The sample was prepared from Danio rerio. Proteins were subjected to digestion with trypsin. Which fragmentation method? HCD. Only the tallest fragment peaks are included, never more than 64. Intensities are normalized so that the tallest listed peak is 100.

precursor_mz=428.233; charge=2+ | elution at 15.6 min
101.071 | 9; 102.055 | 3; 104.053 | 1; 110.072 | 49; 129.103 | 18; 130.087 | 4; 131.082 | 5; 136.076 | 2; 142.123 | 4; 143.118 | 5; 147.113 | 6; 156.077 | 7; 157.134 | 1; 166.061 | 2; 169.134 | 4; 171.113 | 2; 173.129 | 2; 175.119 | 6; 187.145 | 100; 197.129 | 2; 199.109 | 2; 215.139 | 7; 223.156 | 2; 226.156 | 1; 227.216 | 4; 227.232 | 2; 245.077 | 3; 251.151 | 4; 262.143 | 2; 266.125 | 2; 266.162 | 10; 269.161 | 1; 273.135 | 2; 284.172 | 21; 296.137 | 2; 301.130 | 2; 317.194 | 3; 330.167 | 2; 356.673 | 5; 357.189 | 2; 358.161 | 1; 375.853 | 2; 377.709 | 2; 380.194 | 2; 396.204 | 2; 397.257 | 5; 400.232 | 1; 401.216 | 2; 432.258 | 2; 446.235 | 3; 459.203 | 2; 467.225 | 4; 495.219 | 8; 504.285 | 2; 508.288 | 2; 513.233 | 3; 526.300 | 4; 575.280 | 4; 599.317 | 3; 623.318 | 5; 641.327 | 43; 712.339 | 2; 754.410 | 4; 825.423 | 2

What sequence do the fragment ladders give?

Since the precursor at m/z 428.233 has charge 2+, its neutral mass is 854.451 Da.

Beginning at water plus a proton (19.018), read the y ions from the C-terminus:
y1 147.113: +128.095 = K
y2 284.172: +137.059 = H
y3 397.257: +113.085 = L/I
y4 526.300: +129.043 = a gap consistent with E
y5 641.327: +115.027 = D
y6 754.410: +113.083 = L/I
Last y ion to MH+: 101.05 = T

b series read N-terminus first; origin at a proton (1.007):
b2 215.139: +214.132 = maybe L/I + T; order not shown
b3 330.167: +115.028 = D

From these steps alone: TLD[gap 129.043]LHK. Leu and Ile weigh the same, so both are written L.

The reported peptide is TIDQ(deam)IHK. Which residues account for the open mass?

Q(deam) weighs 129.043, for the gap of 129.043.
The whole peptide comes to 854.450 Da, against 854.451 measured.

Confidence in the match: confident, 99%
Labelled peaks:
110.072 → immonium H
129.103 → y1-H2O
130.087 → y1-NH3
147.113 → y1
187.145 → a2
197.129 → b2-H2O
215.139 → b2
223.156 → internal IH-CO
245.077 → internal DQ(deam)
251.151 → internal IH
266.162 → y2-H2O
284.172 → y2
330.167 → b3
358.161 → internal IDQ(deam)
377.709 → y6++
380.194 → internal Q(deam)IH
397.257 → y3
495.219 → internal DQ(deam)IH
508.288 → y4-H2O
526.300 → y4
623.318 → y5-H2O
641.327 → y5
754.410 → y6